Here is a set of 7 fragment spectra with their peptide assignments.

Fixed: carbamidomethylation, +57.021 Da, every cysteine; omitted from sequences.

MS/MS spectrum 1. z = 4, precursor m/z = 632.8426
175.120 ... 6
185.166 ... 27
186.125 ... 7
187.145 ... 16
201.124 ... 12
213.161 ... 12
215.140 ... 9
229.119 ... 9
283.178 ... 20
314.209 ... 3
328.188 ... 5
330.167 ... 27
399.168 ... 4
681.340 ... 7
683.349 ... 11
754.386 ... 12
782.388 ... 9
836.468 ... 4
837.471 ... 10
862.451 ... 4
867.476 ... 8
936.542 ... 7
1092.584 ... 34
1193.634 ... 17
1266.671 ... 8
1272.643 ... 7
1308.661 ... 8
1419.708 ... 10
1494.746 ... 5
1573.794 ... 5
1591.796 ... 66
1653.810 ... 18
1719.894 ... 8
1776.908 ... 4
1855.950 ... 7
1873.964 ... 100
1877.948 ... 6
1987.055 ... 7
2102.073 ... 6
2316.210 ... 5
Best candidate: IVTLDIPGKPWDTPQLAHELER
Confidence in the match: 0.99
Mods: none | Elemental formula: C115H182N30O34 | Theoretical neutral mass: 2527.3435 Da | Backbone bonds with an ion: 16 of 21 | Protein: Ribosomal RNA large subunit methyltransferase H (rlmH, A0AAW6S8J0) | Location: 69-90
Fragment annotation:
1873.964,y16
1591.796,y13
1092.584,y9
330.167,internal TLD
185.166,a2
283.178,internal PGK
1193.634,y10
187.145,internal TL-CO
754.386,y6
213.161,b2
201.124,internal VT
683.349,y5
215.140,internal TL
229.119,internal LD
1308.661,y11
867.476,y7
1719.894,y14
1987.055,y17
1855.950,y16-H2O
186.125,internal GK
681.340,internal PGKPWD
175.120,y1
2102.073,y18
1494.746,y12
1573.794,y13-H2O
2316.210,y20
1776.908,y15
399.168,internal PWD
314.209,b3

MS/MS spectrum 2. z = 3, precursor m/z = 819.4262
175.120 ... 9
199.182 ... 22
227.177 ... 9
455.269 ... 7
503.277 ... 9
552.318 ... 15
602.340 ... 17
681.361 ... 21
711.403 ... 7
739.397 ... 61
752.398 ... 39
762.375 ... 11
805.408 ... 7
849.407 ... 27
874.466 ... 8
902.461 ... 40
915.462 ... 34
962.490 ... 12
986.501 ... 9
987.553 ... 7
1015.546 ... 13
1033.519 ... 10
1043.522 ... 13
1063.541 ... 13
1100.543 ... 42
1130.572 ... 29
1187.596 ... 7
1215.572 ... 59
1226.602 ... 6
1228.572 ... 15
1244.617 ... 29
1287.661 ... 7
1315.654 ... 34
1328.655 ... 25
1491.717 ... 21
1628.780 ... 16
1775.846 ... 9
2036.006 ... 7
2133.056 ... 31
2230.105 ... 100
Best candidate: ILPPFLFHYIDGGAYAEYTLR
Confidence in the match: 0.99
Mods: none | Elemental formula: C120H170N26O30 | Theoretical neutral mass: 2455.2576 Da | Backbone bonds with an ion: 16 of 20 | Protein: L-lactate dehydrogenase (lldD, A0AAW6NQL8) | Location: 16-36
Fragment annotation:
2230.105,y19
739.397,internal PPFLFH
1215.572,y11
1100.543,y10
752.398,y6
915.462,y7
2133.056,y18
1328.655,y12
199.182,a2
681.361,y5
1491.717,y13
602.340,internal PPFLF
1628.780,y14
552.318,y4
1043.522,y9
1775.846,y15
986.501,y8
227.177,b2
175.120,y1
2036.006,y17
455.269,internal LPPF
805.408,internal PFLFHY

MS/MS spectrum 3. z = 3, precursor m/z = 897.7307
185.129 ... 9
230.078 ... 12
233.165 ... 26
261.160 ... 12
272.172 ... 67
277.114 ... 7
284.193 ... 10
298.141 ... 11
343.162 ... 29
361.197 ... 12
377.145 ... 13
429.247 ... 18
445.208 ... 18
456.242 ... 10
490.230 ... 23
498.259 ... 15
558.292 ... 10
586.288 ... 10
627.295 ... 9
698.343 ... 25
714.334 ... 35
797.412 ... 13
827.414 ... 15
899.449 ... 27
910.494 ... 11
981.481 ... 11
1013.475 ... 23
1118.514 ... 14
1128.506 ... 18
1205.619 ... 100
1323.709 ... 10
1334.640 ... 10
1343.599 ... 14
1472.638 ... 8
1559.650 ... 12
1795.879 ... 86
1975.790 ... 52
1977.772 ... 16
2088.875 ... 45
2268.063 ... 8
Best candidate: IFNDLIGDDESESQDDALSEHWR
Confidence in the match: 0.99
Mods: none | Elemental formula: C114H167N31O45 | Theoretical neutral mass: 2690.1732 Da | Backbone bonds with an ion: 13 of 22 | Protein: Bifunctional glutamine synthetase adenylyltransferase/adenylyl-removing enzyme (glnE, A0A2T4XY50) | Location: 430-452
Fragment annotation:
1975.790,y17
2088.875,y18
714.334,y5
343.162,internal NDL
233.165,a2
490.230,b4
1013.475,y8
1128.506,y9
827.414,y6
498.259,y3
1343.599,y11
377.145,internal FND
361.197,y2
261.160,b2
456.242,internal NDLI
586.288,b5-NH3
627.295,y4
1472.638,y12

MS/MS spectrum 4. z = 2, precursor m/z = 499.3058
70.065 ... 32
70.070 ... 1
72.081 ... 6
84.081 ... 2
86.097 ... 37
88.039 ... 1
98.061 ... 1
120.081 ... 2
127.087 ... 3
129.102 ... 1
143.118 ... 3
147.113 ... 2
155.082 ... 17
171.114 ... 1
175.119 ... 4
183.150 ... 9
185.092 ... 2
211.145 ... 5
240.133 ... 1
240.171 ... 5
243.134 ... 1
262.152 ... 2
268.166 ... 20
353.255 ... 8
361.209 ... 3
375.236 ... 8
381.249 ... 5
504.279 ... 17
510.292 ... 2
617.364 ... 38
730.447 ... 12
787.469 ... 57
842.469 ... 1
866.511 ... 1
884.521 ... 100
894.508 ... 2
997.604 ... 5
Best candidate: LPGILELSR
Confidence in the match: 0.99
Mods: none | Elemental formula: C45H80N12O13 | Theoretical neutral mass: 996.5968 Da | Backbone bonds with an ion: 8 of 8
Fragment annotation:
884.521,y8
787.469,y7
617.364,y5
86.097,imm(L/I)
70.065,imm(P)
268.166,b3
155.082,internal PG
504.279,y4
730.447,y6
183.150,a2
375.236,y3
353.255,a4
240.171,a3
211.145,b2
381.249,b4
997.604,precursor
175.119,y1
143.118,internal GI-CO
127.087,internal PG-CO
262.152,y2
510.292,internal PGILE
171.114,internal GI
866.511,y8-H2O
243.134,internal LE

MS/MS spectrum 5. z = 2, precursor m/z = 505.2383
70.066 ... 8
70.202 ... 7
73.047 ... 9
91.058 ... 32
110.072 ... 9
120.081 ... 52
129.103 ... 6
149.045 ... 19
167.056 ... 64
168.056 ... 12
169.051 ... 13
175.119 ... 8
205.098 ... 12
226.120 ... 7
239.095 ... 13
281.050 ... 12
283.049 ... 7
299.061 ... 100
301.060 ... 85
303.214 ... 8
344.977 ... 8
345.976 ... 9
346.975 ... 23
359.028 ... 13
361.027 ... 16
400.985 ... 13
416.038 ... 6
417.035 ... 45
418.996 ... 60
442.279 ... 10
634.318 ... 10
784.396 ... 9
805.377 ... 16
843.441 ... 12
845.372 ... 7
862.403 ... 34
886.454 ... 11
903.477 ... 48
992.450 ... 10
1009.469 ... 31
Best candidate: FGGNSEDRK
Confidence in the match: 0.99
Mods: none | Elemental formula: C41H64N14O16 | Theoretical neutral mass: 1008.4625 Da | Backbone bonds with an ion: 4 of 8
Fragment annotation:
120.081,imm(F)
862.403,y8
1009.469,precursor
805.377,y7
205.098,b2
634.318,y5
303.214,y2
845.372,y8-NH3
129.103,y1-H2O

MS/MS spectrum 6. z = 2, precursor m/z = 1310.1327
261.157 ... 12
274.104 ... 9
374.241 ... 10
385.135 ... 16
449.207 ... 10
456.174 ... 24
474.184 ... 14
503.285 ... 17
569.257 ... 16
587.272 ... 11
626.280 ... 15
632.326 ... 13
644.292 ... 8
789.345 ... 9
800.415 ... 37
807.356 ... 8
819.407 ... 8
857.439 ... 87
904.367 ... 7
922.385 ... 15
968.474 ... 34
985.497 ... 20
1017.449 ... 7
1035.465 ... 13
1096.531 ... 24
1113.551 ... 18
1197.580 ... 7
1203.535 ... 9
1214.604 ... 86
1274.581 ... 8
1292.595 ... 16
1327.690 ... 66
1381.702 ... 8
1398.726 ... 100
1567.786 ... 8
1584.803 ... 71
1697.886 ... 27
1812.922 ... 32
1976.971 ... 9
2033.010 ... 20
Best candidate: EASDALGYDLWALTQQGPAEELNK
Confidence in the match: 0.99
Mods: none | Elemental formula: C115H175N29O41 | Theoretical neutral mass: 2618.2500 Da | Backbone bonds with an ion: 17 of 23
Fragment annotation:
1398.726,y13
857.439,y8
1214.604,y11
1584.803,y14
1327.690,y12
800.415,y7
968.474,y9-NH3
1812.922,y16
1697.886,y15
1096.531,y10-NH3
456.174,b5-H2O
2033.010,y18
985.497,y9
1113.551,y10
503.285,y4
385.135,b4-H2O
1292.595,b12
569.257,b6-H2O
626.280,b7-H2O
922.385,b9
474.184,b5
632.326,y5
1035.465,b10
261.157,y2
587.272,b6
449.207,internal LGYD
374.241,y3
1203.535,b11-H2O
274.104,internal ASD
789.345,b8-H2O
807.356,b8
644.292,b7
1381.702,y13-NH3
1567.786,y14-NH3
1274.581,b12-H2O
1017.449,b10-H2O
904.367,b9-H2O
1197.580,y11-NH3

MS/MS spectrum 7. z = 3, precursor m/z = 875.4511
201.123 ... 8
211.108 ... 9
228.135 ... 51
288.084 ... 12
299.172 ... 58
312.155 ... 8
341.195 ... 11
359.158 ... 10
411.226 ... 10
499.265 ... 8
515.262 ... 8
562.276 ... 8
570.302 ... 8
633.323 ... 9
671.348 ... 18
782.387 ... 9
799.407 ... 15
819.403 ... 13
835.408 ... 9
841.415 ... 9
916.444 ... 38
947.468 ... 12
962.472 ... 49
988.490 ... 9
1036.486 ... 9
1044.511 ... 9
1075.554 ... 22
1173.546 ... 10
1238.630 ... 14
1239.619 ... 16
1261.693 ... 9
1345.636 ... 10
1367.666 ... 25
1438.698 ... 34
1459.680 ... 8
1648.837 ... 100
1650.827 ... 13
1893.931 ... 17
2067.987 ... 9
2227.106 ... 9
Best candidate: VQAVSFVGSTPIAEYIYQTASAHGK
Confidence in the match: 0.99
Mods: none | Elemental formula: C119H182N30O37 | Theoretical neutral mass: 2623.3282 Da | Backbone bonds with an ion: 16 of 24
Fragment annotation:
1648.837,y15
299.172,b3
228.135,b2
962.472,y9
1438.698,y13
1367.666,y12
1075.554,y10
671.348,y7
1893.931,y18
1239.619,b24 2+
799.407,y8
1238.630,y11
947.468,y18 2+
341.195,y3
411.226,internal PIAE
782.387,y8-NH3
988.490,y19-NH3 2+
211.108,b2-NH3
2227.106,y21
499.265,y5
570.302,y6

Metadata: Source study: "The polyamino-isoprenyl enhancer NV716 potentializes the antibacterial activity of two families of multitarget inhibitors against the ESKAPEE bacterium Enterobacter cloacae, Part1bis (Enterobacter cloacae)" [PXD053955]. This sample is of Enterobacter cloacae origin. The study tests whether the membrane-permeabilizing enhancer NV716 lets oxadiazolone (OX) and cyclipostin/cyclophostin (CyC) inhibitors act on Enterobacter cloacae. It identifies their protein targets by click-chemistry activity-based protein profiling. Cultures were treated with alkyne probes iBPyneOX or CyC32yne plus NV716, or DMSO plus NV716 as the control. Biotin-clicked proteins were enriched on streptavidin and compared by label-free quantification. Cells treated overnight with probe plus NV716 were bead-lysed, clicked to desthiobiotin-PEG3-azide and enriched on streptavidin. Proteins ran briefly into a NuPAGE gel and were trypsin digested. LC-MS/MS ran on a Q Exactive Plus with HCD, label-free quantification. Protease for the digest: trypsin. Acquisition was done on Q Exactive Plus. Processing: isotope clusters collapsed and converted to charge 1; other peaks left as measured.